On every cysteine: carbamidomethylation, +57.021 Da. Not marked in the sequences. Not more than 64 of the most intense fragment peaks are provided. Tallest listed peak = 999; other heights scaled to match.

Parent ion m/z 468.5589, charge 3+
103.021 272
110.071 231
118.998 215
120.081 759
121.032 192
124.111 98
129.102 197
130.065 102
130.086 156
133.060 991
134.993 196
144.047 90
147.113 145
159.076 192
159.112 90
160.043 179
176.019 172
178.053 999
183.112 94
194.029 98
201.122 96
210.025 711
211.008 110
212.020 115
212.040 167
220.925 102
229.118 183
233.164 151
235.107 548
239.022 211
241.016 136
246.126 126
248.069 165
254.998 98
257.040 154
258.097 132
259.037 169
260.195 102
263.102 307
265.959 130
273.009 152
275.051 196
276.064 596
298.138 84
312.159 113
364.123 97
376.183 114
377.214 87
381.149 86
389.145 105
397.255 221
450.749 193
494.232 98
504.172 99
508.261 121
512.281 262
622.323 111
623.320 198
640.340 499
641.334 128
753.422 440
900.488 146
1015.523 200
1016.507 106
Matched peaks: y1 +K (147.113), y2 +L (260.195), y3 +H (397.255), y4 +D (512.281), y5 +Q (640.340), y6 +L (753.422), y6^2 (377.214), y7 +F (900.488), y7^2 (450.749), y8 +D (1015.523), y8^2 (508.261), b2 +DC (276.064), b3 +I (389.145), b4 +D (504.172), y1-H2O (129.102), y1-NH3 (130.086), y5-H2O (622.323), y5-NH3 (623.320), y5-NH3^2 (312.159), a2 (248.069), internal IDF (376.183), internal QDH (381.149), internal LQDH (494.232), imm H (110.071), imm F (120.081)
Top candidate: DCIDFLQDHLK
Reliability: very strong
PTMs: only the fixed ones
Chemical formula: C61H94N16O20S
Calculated monoisotopic mass: 1402.6551 Da
Error: -0.2 ppm
Bond coverage: 9 of 10
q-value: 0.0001
Source protein: RalA-binding protein 1 (Rlip, Q9VDG2)
Location: 212-222
Taxon: Drosophila melanogaster
Neutral mass: 1402.655 Da
Order not fixed by the main ion series: D1-C2

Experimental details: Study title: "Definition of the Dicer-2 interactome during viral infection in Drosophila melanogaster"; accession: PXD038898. The sample analysed here came from Drosophila melanogaster. Proteins were cut into peptides with trypsin. Spectrometer: Q Exactive.